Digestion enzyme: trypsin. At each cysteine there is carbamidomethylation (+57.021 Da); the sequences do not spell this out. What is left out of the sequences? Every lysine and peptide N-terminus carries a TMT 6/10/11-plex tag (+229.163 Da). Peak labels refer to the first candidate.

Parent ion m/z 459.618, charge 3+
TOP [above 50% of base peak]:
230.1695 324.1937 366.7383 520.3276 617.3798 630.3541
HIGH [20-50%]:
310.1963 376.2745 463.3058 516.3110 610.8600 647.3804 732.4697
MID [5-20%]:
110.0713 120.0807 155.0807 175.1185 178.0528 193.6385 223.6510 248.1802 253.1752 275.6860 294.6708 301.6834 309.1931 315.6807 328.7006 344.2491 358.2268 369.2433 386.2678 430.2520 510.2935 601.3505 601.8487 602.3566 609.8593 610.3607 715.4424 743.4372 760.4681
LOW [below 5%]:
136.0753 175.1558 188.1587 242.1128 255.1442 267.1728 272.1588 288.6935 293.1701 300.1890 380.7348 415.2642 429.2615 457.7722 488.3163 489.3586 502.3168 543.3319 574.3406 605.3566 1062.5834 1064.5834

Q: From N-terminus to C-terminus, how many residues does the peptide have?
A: Residue count: 8.

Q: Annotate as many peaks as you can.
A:
376.2745 y1 +K
463.3058 y2 +S
520.3276 y3 +G
617.3798 y4 +P
309.1931 y4^2
386.2678 b1 +R
193.6385 b1^2
267.1728 b2^2 +F
647.3804 b3 +N
324.1937 b3^2
760.4681 b4 +I
380.7348 b4^2
429.2615 b5^2 +P
457.7722 b6^2 +G
502.3168 y3-H2O
300.1890 y4-H2O^2
516.3110 b2-NH3
630.3541 b3-NH3
315.6807 b3-NH3^2
743.4372 b4-NH3
732.4697 a4
155.0807 PG internal
242.1128 PGS internal
120.0807 Imm-F
230.1695 whole tag

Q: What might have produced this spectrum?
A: RFNIPGSK
Match confidence: 0.99

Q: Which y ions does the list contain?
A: y1, y2, y3 and y4.

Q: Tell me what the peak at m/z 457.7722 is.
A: The signal at m/z 457.7722 corresponds to b6^2, namely the first 6 residues (RFNIPG), charge 2+.

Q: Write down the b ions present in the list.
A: b1, b2, b3, b4, b5 and b6.

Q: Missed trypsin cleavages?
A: 1 left uncut: after R1.